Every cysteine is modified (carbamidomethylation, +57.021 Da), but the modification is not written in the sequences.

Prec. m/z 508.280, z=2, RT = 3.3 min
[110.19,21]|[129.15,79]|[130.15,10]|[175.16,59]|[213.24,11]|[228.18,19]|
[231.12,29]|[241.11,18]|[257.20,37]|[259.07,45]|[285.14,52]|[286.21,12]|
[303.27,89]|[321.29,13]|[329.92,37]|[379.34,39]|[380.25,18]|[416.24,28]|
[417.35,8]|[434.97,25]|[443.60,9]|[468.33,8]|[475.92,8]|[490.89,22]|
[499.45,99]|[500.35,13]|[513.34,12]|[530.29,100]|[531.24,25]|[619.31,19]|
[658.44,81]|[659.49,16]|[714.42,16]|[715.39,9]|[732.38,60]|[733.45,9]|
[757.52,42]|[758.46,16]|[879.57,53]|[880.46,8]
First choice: EEVKNIQR
Chance of being right: 99%
Could also be: nothing close
PTMs: none; Matched intensity: 65%; Bonds covered: 6 of 7; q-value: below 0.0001; Taxon: Escherichia coli
What each peak is:
[110.19,21] ?|[129.15,79] ?|[130.15,10] ?|[175.16,59] y1|[213.24,11] ?|[228.18,19] ?|
[231.12,29] a2|[241.11,18] b2-H2O|[257.20,37] ?|[259.07,45] b2|[285.14,52] y2-H2O|[286.21,12] ?|
[303.27,89] y2|[321.29,13] ?|[329.92,37] y5^2+|[379.34,39] y6^2+|[380.25,18] ?|[416.24,28] y3|
[417.35,8] y3 13C|[434.97,25] y7-H2O^2+|[443.60,9] ?|[468.33,8] b4-H2O|[475.92,8] ?|[490.89,22] ?|
[499.45,99] parent-H2O^2+|[500.35,13] ?|[513.34,12] y4-NH3|[530.29,100] y4|[531.24,25] y4 13C|[619.31,19] ?|
[658.44,81] y5|[659.49,16] y5 13C|[714.42,16] ?|[715.39,9] ?|[732.38,60] ?|[733.45,9] ?|
[757.52,42] y6|[758.46,16] y6 13C|[879.57,53] ?|[880.46,8] ?

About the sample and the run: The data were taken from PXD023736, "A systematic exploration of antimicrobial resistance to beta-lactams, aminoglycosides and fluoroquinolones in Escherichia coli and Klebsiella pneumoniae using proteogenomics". This one is from Escherichia coli. Recorded for this sample: material: cell pellet; medium: Mueller-Hinton II broth; time: overnight culture. Cleavage enzyme: trypsin. Acquired on Orbitrap Fusion Lumos with HCD. The fragment scans are low resolution (about ±0.5 m/z).